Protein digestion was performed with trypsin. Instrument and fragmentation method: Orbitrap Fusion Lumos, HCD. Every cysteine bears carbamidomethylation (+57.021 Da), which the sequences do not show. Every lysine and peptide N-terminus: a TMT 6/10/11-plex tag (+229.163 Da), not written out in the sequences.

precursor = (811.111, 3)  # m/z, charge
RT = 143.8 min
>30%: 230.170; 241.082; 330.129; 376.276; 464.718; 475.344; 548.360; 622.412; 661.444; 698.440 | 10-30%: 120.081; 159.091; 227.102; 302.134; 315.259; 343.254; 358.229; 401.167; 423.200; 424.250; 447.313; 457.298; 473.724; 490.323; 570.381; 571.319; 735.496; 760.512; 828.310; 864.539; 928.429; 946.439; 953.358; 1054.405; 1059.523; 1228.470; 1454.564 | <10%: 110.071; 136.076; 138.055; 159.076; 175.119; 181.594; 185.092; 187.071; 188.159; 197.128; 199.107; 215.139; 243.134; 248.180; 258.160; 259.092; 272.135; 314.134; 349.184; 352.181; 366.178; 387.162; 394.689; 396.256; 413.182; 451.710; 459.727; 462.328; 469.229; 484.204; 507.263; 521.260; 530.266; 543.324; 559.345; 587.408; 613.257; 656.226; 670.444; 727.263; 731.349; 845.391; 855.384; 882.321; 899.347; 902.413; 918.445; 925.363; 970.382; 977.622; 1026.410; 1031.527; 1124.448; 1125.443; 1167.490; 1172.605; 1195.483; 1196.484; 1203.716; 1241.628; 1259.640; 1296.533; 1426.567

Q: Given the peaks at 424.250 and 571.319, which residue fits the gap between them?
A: The observed gap, 147.069, agrees with the residue mass of phenylalanine (F), 147.068.

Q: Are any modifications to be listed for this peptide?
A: No modifications to list.

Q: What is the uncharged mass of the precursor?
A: Neutral mass = 3 × (m/z − 1.00728) = 2430.311 Da.

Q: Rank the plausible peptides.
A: GHFCGGTLISPEWVLTAK (99%)

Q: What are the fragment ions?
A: 110.071 -> immonium H | 120.081 -> immonium F | 159.091 -> immonium W | 230.170 -> intact tag | 314.134 -> internal SPE | 366.178 -> b4++ | 376.276 -> y1+ | 394.689 -> b5++ | 396.256 -> a2+ | 413.182 -> internal PEW | 423.200 -> b6++ | 424.250 -> b2+ | 447.313 -> y2+ | 464.718 -> b7-H2O++ | 473.724 -> b7++ | 521.260 -> b8-H2O++ | 530.266 -> b8++ | 543.324 -> a3+ | 548.360 -> y3+ | 571.319 -> b3+ | 661.444 -> y4+ | 731.349 -> b4+ | 760.512 -> y5+ | 845.391 -> b6+ | 918.445 -> a7+ | 928.429 -> b7-H2O+ | 946.439 -> b7+ | 1031.527 -> a8+ | 1059.523 -> b8+ | 1172.605 -> b9+ | 1241.628 -> b10-H2O+ | 1259.640 -> b10+

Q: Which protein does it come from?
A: Plasminogen (PLG, P06867), residues 603 to 620 (not unique: other genes encoding it, 23).

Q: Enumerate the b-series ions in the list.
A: b2, b3, b4, b5, b6, b7, b8, b9 and b10.